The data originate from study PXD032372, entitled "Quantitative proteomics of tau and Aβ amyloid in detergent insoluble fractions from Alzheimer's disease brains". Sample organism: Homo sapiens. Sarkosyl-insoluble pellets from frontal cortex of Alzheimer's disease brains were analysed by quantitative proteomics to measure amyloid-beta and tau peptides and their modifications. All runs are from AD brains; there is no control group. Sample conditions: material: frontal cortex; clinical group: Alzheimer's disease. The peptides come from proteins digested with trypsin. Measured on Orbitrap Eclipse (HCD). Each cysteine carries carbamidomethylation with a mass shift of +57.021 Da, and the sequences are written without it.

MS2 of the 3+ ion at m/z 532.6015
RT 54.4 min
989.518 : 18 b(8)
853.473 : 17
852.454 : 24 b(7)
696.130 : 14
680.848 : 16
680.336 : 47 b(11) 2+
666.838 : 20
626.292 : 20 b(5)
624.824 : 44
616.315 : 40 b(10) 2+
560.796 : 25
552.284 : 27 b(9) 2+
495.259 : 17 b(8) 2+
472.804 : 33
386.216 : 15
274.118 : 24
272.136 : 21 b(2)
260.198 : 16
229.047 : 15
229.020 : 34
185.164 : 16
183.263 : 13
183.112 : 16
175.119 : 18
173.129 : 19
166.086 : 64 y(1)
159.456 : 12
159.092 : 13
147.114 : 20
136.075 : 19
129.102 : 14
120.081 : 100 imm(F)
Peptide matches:
  RDPQELLHNQQAF	99%
Modified residues: none | Elemental formula: C69H106N22O22 | Calculated monoisotopic mass: 1594.7852 Da | Precursor mass error: -1.6 ppm | Observed mass: 1594.783 Da | Stretches of unproven order: R1-D2, P3-E5